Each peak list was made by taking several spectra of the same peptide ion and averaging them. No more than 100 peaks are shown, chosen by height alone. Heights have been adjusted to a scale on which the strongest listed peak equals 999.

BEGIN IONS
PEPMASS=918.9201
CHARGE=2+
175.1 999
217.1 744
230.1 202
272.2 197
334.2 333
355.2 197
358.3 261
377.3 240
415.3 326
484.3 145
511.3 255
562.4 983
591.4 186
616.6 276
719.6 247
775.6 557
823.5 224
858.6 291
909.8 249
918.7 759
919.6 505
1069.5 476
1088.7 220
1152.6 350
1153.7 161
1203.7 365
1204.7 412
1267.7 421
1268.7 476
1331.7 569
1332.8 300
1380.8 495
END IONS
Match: NFMIDFM(+15.99)M(+15.99)GGVSAAVSK - fairly high
Modified residues: oxidation on M7 and oxidation on M8
Calculated monoisotopic mass: 1835.8256 Da
Bonds covered: 4 of 16
Labelled peaks: 562.4 (y6+); 775.6 (y9+); 1069.5 (y11+); 1331.7 (y13+); 909.8 (p-H2O++); 1332.8 (y13+ isotope)

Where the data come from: Species: Zea mays. Fragmentation | HCD. The fragment scans are low resolution (about ±0.5 m/z).